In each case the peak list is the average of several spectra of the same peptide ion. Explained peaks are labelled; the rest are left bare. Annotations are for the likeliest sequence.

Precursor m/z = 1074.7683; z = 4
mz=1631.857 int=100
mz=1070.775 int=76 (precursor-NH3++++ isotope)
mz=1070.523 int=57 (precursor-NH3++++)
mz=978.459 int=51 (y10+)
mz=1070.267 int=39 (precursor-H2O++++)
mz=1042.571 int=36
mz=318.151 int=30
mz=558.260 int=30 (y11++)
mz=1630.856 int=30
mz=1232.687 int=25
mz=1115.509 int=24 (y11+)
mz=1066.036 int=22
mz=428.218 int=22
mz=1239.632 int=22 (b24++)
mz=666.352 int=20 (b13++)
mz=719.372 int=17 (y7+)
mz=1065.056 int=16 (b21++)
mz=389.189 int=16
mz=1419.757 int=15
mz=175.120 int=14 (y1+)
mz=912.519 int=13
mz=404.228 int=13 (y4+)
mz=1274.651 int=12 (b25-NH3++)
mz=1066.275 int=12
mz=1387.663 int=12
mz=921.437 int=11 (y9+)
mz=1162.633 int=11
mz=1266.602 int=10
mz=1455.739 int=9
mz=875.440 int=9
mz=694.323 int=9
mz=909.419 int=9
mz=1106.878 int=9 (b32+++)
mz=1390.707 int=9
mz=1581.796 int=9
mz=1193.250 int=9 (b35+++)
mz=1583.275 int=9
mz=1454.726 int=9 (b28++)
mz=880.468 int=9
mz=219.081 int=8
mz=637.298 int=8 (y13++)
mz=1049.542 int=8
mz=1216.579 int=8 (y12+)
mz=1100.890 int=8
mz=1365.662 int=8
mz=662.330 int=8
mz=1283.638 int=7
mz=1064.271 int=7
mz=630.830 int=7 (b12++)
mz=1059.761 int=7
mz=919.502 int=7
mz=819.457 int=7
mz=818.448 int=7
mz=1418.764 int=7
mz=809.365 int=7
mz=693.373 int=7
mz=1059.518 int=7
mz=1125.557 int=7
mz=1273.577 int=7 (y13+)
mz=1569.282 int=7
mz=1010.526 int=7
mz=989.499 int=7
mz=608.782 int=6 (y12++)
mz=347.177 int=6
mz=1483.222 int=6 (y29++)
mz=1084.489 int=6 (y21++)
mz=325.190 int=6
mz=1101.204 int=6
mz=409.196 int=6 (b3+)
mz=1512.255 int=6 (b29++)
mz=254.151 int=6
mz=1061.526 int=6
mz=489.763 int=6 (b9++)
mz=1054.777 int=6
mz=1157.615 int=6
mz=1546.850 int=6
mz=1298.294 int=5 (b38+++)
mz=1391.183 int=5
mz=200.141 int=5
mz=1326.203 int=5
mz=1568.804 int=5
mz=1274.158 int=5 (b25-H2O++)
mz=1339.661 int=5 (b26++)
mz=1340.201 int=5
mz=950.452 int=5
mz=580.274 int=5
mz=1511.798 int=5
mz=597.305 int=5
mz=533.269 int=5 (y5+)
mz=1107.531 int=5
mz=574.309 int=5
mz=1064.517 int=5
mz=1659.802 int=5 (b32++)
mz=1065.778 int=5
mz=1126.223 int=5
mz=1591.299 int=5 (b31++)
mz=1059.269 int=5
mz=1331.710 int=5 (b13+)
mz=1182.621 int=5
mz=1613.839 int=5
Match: HRDLLGATNPANALAGTLRADYADSLTEN[+0.9840]GTHGSDSVESAAR (90%)
Modifications: deamidation on N29
Calculated mass: 4295.0439 Da
Explained intensity: 43%
From protein: Nucleoside diphosphate kinase (ndk, P0A763)
Protein positions: 86-127
Residues whose order the peaks leave open: H1-D3, L4-N9, P10-N12, L14-D21, Y22-D24, S25-L26, T27-E28, S34-D35, S36-V37, S39-A41

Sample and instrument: This one is from Escherichia coli. The technique used to fragment the peptides was HCD.